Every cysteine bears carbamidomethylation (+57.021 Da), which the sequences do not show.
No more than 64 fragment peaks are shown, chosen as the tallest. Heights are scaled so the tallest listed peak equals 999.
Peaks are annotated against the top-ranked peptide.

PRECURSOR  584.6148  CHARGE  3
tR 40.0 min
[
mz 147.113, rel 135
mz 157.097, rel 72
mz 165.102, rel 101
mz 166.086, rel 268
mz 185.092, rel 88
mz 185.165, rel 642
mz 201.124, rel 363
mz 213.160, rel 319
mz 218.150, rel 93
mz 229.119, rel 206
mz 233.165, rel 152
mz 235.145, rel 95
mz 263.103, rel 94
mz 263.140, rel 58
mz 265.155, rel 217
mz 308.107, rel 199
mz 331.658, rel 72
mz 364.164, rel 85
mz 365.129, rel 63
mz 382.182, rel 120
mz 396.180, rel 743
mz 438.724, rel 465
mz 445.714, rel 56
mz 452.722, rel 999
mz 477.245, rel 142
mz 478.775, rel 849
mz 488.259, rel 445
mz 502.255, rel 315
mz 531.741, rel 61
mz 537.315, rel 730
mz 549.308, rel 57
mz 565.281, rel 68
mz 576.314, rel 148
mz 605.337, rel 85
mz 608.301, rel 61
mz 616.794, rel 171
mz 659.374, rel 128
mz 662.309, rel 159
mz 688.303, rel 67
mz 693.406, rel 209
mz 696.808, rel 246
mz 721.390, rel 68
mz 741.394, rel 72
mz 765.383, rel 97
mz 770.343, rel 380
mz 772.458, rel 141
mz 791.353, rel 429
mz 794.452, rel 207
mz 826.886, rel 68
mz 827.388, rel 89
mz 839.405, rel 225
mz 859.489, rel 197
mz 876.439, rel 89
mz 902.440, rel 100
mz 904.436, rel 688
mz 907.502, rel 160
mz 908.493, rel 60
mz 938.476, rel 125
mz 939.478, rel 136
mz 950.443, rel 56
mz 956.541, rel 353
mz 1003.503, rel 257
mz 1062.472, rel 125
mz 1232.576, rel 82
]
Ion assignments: 147.113 [y1 +K]; 218.150 [y2 +A]; 549.308 [y5 +LSM]; 765.383 [y7 +TD]; 902.440 [y8 +H]; 1062.472 [y9 +C]; 531.741 [y9++]; 1232.576 [y11 +GI]; 616.794 [y11++]; 696.808 [y12++ +C]; 770.343 [y13++ +F]; 826.886 [y14++ +L]; 213.160 [b2 +VL]; 201.124 [y2-NH3]; 185.165 [a2]; 365.129 [internal FCG]; 827.388 [y14++ M+1]
Suggested sequence: VLFCGICHTDLSMAK (0.99)
Modified residues: only the fixed ones
Mass error: +1.2 ppm
Observed mass: 1750.823 Da
Stretches of unproven order: G5-I6, T9-D10, L11-M13

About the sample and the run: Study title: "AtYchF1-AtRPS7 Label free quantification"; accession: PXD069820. Sampled organism(s): Arabidopsis thaliana. Total protein from 11-day-old whole seedlings, chloroform-methanol precipitation, urea lysis, DTT/iodoacetamide, overnight tryptic digestion, C18 desalting; label-free LC-MS/MS on an Orbitrap Fusion Lumos. The sample: material: whole seedlings; time: 11 days old. The proteins were cleaved with trypsin. Mass spectrometer Orbitrap Fusion Lumos, fragmentation HCD.